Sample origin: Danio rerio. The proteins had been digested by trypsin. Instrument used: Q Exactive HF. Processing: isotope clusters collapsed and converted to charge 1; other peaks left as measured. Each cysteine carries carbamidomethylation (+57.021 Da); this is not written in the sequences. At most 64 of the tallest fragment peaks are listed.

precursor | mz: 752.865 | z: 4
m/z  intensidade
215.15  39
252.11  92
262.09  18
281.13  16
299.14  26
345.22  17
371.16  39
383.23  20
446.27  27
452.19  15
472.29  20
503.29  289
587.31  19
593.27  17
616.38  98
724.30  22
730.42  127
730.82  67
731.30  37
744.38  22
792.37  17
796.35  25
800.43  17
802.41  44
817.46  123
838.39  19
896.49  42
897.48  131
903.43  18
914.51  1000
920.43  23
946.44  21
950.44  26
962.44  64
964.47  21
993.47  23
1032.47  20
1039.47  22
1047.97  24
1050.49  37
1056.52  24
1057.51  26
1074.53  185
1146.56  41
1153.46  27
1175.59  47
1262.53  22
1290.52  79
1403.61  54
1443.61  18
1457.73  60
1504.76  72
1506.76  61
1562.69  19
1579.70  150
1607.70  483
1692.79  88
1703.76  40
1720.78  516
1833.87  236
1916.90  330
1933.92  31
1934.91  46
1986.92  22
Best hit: HNHGFMWNEHLGFILTCPSNLGTGLR [0.99]
PTMs: only the fixed ones | Matched intensity: 84% | Bond coverage: 17 of 25 | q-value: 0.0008 | Protein match: creatine kinase (ckmb, A8E5L0) | Protein positions: 266-291 | Neutral mass: 3007.431 Da | Residues the ladder does not order: H1-N2, H3-M6, W7-E9, G24-R26
Annotated peaks: b2 at 252.11 | int TC at 262.09 | int PSN-H2O at 281.13 | int PSN at 299.14 | y3 at 345.22 | b3-H2O at 371.16 | y4 at 446.27 | y5 at 503.29 | y6 at 616.38 | b6 at 724.30 | y7 at 730.42 | b12++ at 730.82 | y8-NH3 at 800.43 | y8 at 817.46 | y9-H2O at 896.49 | y9-NH3 at 897.48 | y9 at 914.51 | b17-NH3++ at 1039.47 | b17++ at 1047.97 | y10-H2O at 1056.52 | y10-NH3 at 1057.51 | y10 at 1074.53 | b9 at 1153.46 | y11 at 1175.59 | a10 at 1262.53 | b10 at 1290.52 | b11 at 1403.61 | b12-NH3 at 1443.61 | a13 at 1579.70 | b13 at 1607.70 | a14 at 1692.79 | b14-NH3 at 1703.76 | b14 at 1720.78 | b15 at 1833.87 | b16-H2O at 1916.90 | b16 at 1934.91